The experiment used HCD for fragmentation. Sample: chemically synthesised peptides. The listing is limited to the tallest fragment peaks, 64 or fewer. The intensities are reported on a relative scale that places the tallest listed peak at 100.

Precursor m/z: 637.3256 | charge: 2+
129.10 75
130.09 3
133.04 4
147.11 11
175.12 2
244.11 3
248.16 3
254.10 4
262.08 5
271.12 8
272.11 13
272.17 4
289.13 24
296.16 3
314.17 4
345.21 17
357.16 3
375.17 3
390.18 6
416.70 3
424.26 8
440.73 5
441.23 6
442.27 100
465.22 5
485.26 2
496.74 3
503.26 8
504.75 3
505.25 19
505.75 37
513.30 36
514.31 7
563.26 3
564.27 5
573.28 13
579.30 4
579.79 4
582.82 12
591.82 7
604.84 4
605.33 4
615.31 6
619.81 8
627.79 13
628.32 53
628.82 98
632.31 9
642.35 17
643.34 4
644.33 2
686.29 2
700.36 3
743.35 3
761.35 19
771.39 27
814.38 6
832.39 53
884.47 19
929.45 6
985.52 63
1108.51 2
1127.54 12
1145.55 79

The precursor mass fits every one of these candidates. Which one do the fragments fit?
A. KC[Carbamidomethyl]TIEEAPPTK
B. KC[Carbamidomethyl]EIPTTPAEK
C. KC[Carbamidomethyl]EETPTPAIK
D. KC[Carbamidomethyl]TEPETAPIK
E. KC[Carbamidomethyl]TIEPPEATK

Option A, KC[Carbamidomethyl]TIEEAPPTK.

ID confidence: high
Fragment matches: 129.10 is y1-H2O; 130.09 is y1-NH3; 133.04 is imm C(cam); 147.11 is y1; 248.16 is y2; 262.08 is int C[Carbamidomethyl]T; 271.12 is b2-H2O; 272.11 is b2-NH3; 289.13 is b2; 296.16 is int PPT; 345.21 is y3; 357.16 is int C[Carbamidomethyl]TI-H2O; 375.17 is int C[Carbamidomethyl]TI; 390.18 is b3; 416.70 is b7 2+; 442.27 is y4; 465.22 is b8 2+; 485.26 is b4-H2O; 503.26 is b4; 504.75 is b9-H2O 2+; 513.30 is y5; 564.27 is b10 2+; 573.28 is y10 2+; 628.32 is parent-H2O 2+; 628.82 is parent-NH3 2+; 632.31 is b5; 642.35 is y6; 761.35 is b6; 771.39 is y7; 814.38 is b7-H2O; 832.39 is b7; 884.47 is y8; 929.45 is b8; 985.52 is y9; 1127.54 is b10; 1145.55 is y10